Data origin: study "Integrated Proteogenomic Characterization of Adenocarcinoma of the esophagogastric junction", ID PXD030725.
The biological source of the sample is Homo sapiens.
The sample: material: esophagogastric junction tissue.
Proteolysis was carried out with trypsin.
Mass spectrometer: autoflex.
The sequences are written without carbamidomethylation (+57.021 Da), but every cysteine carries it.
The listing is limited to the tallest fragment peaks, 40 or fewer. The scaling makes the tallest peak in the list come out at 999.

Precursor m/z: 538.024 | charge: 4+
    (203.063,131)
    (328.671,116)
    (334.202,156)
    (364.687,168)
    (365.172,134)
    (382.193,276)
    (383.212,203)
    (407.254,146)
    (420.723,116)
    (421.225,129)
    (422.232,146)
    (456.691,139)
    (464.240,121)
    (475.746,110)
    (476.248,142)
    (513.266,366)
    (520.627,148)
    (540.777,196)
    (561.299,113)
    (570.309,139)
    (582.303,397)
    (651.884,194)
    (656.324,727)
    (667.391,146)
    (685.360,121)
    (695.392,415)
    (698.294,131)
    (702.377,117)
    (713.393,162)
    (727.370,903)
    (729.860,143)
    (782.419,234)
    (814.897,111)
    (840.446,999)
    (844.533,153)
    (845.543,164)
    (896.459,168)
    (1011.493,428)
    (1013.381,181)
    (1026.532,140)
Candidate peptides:
#1 SLLHMISNDIGQLACLHAR (almost certain, 99%)
From protein: 4'-phosphopantetheine phosphatase (PANK4, Q9NVE7)
Organism: Homo sapiens
Neutral mass: 2148.067 Da
Residues the ladder does not order: S1-M5, G11-Q12, C15-L16, H17-R19
Marked peaks: 328.67 is y5++ | 383.21 is y3+ | 420.72 is y7++ | 476.25 is y8-NH3++ | 513.27 is y9++ | 561.30 is y10-NH3++ | 582.30 is b5+ | 656.32 is y5+ | 667.39 is a6+ | 695.39 is b6+ | 727.37 is y6+ | 782.42 is b7+ | 840.45 is y7+ | 896.46 is b8+ | 1011.49 is b9+